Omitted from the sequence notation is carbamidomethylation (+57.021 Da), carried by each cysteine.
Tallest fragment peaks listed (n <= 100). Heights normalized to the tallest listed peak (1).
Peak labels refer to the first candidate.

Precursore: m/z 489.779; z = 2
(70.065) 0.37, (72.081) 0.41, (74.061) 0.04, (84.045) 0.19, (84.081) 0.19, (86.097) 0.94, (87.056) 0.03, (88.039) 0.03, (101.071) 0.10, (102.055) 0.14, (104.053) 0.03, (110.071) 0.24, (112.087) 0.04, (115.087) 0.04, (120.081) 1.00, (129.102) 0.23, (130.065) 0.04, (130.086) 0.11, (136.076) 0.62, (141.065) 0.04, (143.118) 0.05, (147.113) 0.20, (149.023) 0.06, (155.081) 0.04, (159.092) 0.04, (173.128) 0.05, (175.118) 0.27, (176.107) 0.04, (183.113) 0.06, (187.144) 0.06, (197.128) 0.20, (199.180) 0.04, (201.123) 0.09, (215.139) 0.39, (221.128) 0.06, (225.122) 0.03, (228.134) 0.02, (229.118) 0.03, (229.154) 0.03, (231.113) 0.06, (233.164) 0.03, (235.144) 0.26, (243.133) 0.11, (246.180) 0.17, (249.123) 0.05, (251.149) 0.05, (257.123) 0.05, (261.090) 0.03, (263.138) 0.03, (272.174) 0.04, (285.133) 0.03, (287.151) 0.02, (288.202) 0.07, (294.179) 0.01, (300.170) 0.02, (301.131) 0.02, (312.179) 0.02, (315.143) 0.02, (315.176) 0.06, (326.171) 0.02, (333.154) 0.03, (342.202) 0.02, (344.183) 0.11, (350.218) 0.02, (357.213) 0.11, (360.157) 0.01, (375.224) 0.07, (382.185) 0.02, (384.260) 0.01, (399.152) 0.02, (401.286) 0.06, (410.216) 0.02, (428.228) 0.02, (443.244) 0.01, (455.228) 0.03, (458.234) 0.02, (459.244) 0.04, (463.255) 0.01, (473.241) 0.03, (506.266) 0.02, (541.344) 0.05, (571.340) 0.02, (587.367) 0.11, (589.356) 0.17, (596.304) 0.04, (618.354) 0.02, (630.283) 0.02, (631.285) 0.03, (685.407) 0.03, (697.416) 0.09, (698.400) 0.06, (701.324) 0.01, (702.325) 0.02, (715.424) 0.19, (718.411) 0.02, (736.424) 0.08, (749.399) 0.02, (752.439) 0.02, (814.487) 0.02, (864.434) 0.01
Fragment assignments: 72.08 is immonium V, 74.06 is immonium T, 84.05 is immonium E-H2O, 84.08 is immonium K-NH3, 86.10 is immonium L/I, 102.06 is a1, 120.08 is immonium F, 129.10 is y1-H2O, 130.09 is y1-NH3, 147.11 is y1, 201.12 is internal EV-CO, 215.14 is a2, 221.13 is internal FT-CO, 225.12 is b2-H2O, 229.12 is internal EV, 229.15 is y2-NH3, 231.11 is internal FT-H2O, 243.13 is b2, 246.18 is y2, 249.12 is internal FT, 326.17 is internal TLE-H2O, 342.20 is internal LEV, 344.18 is internal TLE, 357.21 is y3-H2O, 375.22 is y3, 473.24 is b4-H2O, 571.34 is y5-H2O, 589.36 is y5, 718.41 is y6-H2O, 736.42 is y6
Peptide candidates:
* ELFTLEVK (confidence 95%)
Mods: none; Elemental formula: C46H75N9O14; Bond coverage: 5 of 7; Protein: Nucleosome assembly protein (A0A5K4F8R8); Location: 67-74; Protein's organism: Schistosoma mansoni; Order not shown by the fragments: E1-L2, T4-L5

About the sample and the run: Taxonomy: Schistosoma mansoni. Experimental condition: material: male posterior third (back end); time: adult, 45 days after mouse infection; sex: male. The enzyme used for digestion was trypsin.